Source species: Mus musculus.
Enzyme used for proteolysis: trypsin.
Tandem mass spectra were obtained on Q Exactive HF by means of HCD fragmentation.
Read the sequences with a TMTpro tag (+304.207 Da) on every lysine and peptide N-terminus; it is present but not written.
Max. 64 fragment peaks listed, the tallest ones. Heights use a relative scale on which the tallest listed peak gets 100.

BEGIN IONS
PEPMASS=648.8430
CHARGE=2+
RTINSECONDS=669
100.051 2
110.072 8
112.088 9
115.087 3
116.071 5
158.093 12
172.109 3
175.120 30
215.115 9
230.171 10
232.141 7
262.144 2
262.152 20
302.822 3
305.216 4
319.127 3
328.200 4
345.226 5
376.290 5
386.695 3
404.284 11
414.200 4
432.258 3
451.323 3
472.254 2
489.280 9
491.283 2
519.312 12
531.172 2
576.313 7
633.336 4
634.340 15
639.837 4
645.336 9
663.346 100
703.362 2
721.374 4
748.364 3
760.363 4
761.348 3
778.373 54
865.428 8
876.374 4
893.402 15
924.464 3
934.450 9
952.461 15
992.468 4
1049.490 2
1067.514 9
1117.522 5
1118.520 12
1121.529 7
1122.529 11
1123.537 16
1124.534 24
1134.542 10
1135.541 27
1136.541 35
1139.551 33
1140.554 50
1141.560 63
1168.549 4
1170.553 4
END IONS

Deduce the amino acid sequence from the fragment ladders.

The 2+ precursor at m/z 648.8430 corresponds to a neutral mass of 1295.671 Da.

The y ladder begins at 19.018 (water plus a proton) and is read from the C-terminus:
y1 175.120: +156.102 = R
y2 232.141: +57.021 = G
y3 345.226: +113.085 = L/I
y4 432.258: +87.032 = S
y5 489.280: +57.022 = G
y6 576.313: +87.033 = S
y7 663.346: +87.033 = S
y8 778.373: +115.027 = D
y9 893.402: +115.029 = D
Whole peptide (MH+) minus the last y ion: 403.28 = V with the terminal +304.21

Here is the b series, read from the N-terminus and starting from a proton (1.007):
b1 404.284: +403.277 = V with the terminal +304.21
b2 519.312: +115.028 = D
b3 634.340: +115.028 = D
b4 721.374: +87.034 = S
b6 865.428: +144.054 = a gap consistent with G + S
b7 952.461: +87.033 = S
Delta (MH+ - H2O - last b): 326.21 = a stretch that the mass alone does not identify

The peptide matched here is VDDSSGSIGR; its mass is calculated as 1295.664 Da. Note that the steps do not separate L from I.

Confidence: 0.99
Identified fragments:
ion	m/z
y1	175.120
y2	232.141
y3	345.226
y4	432.258
y5	489.280
y6	576.313
y7	663.346
y8	778.373
y9	893.402
b1	404.284
b2	519.312
b3	634.340
b4	721.374
b6	865.428
b7	952.461
y1-NH3	158.093
y2-NH3	215.115
y3-NH3	328.200
y5-NH3	472.254
y7-H2O	645.336
y8-H2O	760.363
y8-NH3	761.348
y9-NH3	876.374
b4-H2O	703.362
b7-H2O	934.450
a1	376.290
a7	924.464
prec-H2O++	639.837
internal-SSGS	319.127
immonium R-NH3	112.088
intact tag	305.216